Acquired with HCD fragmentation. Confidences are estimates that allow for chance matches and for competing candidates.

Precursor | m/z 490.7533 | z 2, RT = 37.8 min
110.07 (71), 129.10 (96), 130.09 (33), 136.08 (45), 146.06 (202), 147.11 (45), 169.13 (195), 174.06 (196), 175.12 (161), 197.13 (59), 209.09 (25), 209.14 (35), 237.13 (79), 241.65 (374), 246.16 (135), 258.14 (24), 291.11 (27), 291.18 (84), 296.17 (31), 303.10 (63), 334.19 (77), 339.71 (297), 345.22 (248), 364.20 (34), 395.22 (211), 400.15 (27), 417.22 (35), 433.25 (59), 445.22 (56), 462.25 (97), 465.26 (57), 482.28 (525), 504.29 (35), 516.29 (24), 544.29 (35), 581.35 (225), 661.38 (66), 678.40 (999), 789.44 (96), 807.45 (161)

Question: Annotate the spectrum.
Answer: y1 +R = 175.12, y2 +A = 246.16, y3 +V = 345.22, y4 +H = 482.28, y4²⁺ = 241.65, y5 +V = 581.35, y5²⁺ = 291.18, y6 +P = 678.40, y6²⁺ = 339.71, y7 +E = 807.45, b1 +(ac)-M = 174.06, b2 +E = 303.10, b3 +P = 400.15, y4-NH3 = 465.26, y6-NH3 = 661.38, y7-H2O = 789.44, y7-H2O²⁺ = 395.22, a1 = 146.06, internal PV-CO = 169.13, internal PV = 197.13, internal VH-CO = 209.14, internal VH = 237.13, internal PVH = 334.19, internal PVHV = 433.25, internal PVHVA = 504.29, immonium H = 110.07

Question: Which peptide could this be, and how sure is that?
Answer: (ac)-MEPVHVAR
Probability: 99%

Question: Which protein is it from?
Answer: 26S proteasome non-ATPase regulatory subunit 5 (PSMD5, Q16401), residues 75 to 82.

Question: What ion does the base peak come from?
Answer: Assignment for m/z 678.40: y6, i.e. the last 6 residues (PVHVAR), charge 1+.